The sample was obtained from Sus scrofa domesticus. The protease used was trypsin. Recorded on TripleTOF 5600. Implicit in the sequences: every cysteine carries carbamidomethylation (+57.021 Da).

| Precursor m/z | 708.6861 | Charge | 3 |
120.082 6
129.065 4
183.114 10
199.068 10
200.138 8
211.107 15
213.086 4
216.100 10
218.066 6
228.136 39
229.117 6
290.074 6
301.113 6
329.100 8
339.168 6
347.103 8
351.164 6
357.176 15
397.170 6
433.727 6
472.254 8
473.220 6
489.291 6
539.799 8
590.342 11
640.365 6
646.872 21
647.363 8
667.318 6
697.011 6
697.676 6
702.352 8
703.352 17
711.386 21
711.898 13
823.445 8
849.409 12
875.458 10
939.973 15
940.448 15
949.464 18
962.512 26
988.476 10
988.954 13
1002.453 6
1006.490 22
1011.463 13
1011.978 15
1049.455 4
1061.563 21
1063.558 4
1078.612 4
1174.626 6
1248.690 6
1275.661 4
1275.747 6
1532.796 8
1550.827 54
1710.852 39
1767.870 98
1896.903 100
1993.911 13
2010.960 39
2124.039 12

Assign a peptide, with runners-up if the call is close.
1. LNEGCEETLVLFETGTRR: 99%

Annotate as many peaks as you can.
[(120.082, "F immonium"), (200.138, "a2"), (211.107, "b2-17"), (228.136, "b2"), (301.113, "internal-NEG"), (339.168, "b3-18"), (347.103, "internal-EGC"), (357.176, "b3"), (397.170, "b4-17"), (433.727, "y7^2+"), (472.254, "y4-17"), (489.291, "y4"), (539.799, "y9^2+"), (590.342, "y5"), (646.872, "y11^2+"), (702.352, "y6-17"), (711.386, "y12^2+"), (849.409, "y7-17"), (939.973, "y16-18^2+"), (940.448, "y16-17^2+"), (962.512, "y8-17"), (1061.563, "y9-17"), (1078.612, "y9"), (1532.796, "y13-18"), (1550.827, "y13"), (1710.852, "y14"), (1767.870, "y15"), (1896.903, "y16"), (1993.911, "y17-17"), (2010.960, "y17"), (2124.039, "parent")]